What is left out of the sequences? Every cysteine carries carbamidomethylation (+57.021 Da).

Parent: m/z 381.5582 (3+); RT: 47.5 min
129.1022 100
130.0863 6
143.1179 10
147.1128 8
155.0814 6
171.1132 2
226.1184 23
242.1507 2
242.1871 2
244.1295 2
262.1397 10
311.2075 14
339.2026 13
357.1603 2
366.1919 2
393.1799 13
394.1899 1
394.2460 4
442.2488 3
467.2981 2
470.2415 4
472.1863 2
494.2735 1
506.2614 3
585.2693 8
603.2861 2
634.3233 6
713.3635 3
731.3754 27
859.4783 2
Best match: IGLKPGAIMDK [0.99]
Mods: none | Explained intensity: 86% | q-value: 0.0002 | Protein match: Pyruvate, phosphate dikinase (TDE_0844, Q73PF5) | Species: Treponema denticola | Neutral mass: 1141.653 Da | Order taken from the database: I1-G2, G6-A7
Fragment assignments: y1-H2O = 129.1022, y7 = 731.3754, internal-PGA = 226.1184, internal-PGAI = 339.2026, y3 = 393.1799, a2 = 143.1179, y2 = 262.1397, y1 = 147.1128, internal-PGAIMD = 585.2693, y1-NH3 = 130.0863, y6 = 634.3233, internal-PGAIM = 470.2415, y4 = 506.2614, y7-H2O = 713.3635, internal-GAI = 242.1507, b2 = 171.1132, y7++ = 366.1919, y8 = 859.4783, y2-H2O = 244.1295

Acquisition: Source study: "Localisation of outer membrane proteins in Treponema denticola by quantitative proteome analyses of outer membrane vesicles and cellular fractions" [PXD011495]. The sample was taken from Treponema denticola ATCC 35405. Recorded for this sample: strain: ATCC 35405. Digestion of the proteins employed trypsin. Source instrument: Q Exactive.